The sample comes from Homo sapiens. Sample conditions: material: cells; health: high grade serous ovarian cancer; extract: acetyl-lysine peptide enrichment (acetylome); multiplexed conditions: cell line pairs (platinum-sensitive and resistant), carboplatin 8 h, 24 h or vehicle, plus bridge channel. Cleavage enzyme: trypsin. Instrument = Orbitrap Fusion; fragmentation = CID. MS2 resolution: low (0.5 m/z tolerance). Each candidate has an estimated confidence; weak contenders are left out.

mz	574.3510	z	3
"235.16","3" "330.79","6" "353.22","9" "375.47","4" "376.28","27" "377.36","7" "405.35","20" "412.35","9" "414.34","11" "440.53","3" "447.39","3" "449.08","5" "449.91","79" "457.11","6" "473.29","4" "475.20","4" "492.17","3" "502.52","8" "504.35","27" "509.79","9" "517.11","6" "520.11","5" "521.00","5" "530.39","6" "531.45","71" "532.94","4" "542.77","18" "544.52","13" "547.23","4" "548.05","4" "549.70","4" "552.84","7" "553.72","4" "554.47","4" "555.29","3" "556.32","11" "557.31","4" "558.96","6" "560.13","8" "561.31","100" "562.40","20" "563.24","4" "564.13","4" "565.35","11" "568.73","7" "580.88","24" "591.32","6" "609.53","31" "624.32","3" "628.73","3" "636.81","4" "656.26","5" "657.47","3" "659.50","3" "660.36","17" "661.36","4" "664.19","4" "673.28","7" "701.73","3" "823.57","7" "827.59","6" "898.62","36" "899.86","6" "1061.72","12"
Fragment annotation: 561.31 (y3), 449.91 (b7++), 531.45 (b8++), 898.62 (b7), 609.53 (b10++), 504.35 (y2), 376.28 (y1), 580.88 (b9++), 405.35 (b6-H2O++), 562.40 (y3 isotope), 660.36 (y4), 1061.72 (b8), 414.34 (b6++), 412.35 (y5++), 823.57 (y5), 377.36 (y1 isotope), 827.59 (b6), 532.94 (y7++)
Proposed peptide: (tmt)-GLGLSK(ac)AYVGQK(tmt) [99%]
Modifications: a TMT 6/10/11-plex tag on the N-terminus, acetylation on K6 and a TMT 6/10/11-plex tag on K12; Elemental formula: C73[13C]8H135N17[15N]2O21; Theoretical neutral mass: 1720.0289 Da; Intensity explained: 67%; Bond coverage: 7 of 11; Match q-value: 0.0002; Residues whose order the peaks leave open: G1-S5